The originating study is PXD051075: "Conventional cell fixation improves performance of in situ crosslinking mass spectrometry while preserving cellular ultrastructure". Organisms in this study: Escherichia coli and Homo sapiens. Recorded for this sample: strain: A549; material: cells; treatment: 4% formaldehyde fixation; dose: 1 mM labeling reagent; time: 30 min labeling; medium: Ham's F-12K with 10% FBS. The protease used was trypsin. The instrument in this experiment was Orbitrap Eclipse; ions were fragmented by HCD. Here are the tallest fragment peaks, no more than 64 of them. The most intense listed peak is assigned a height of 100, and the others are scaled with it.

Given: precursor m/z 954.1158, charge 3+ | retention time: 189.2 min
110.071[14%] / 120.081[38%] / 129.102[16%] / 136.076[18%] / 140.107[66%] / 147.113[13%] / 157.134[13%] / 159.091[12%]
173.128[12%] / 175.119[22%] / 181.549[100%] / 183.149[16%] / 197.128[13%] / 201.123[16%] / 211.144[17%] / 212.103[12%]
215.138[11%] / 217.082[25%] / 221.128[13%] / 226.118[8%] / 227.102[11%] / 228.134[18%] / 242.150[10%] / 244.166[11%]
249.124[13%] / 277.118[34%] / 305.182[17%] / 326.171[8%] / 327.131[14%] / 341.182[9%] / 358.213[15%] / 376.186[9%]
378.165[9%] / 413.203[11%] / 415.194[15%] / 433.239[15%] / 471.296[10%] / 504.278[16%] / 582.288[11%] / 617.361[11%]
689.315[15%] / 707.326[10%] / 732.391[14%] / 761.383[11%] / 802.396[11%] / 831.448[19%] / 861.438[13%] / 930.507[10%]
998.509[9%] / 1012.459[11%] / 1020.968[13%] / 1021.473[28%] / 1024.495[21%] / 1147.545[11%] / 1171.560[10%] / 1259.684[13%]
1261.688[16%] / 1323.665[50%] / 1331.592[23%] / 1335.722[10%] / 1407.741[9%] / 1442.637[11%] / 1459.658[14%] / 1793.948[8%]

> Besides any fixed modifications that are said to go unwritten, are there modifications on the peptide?
Affirmative: propionylation on K12 and carbamidomethylation on C14.

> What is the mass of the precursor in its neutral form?
The neutral mass is 2859.326 Da, from (m/z − 1.00728) × 3.

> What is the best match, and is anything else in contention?
SEITFELPDNAK[+56.0262]QC[+57.0215]FYEDIAQGTK
P(correct): 90%
Alternatives: none close

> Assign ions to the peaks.
120.081 = immonium F; 129.102 = y1-H2O; 136.076 = immonium Y; 147.113 = y1; 217.082 = b2; 305.182 = y3; 326.171 = int(LPD); 327.131 = int(PDN); 378.165 = int(TFE); 413.203 = b4-H2O; 433.239 = y4; 504.278 = y5; 582.288 = int(PDNAK[+56.0262]); 617.361 = y6; 689.315 = b6-H2O; 707.326 = b6; 732.391 = y7; 802.396 = b7-H2O; 861.438 = y8; 1012.459 = y17-NH3++; 1020.968 = y17++; 1021.473 = y17++ isotope; 1024.495 = y9; 1171.560 = y10; 1331.592 = y11; 1442.637 = y12-NH3; 1459.658 = y12

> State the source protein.
Transmembrane emp24 domain-containing protein 7 (TMED7, Q9Y3B3, Homo sapiens), residues 35 to 58; the same sequence is also encoded elsewhere (other genes: 1).

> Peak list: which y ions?
y1, y3, y4, y5, y6, y7, y8, y9, y10, y11, y12 and y17.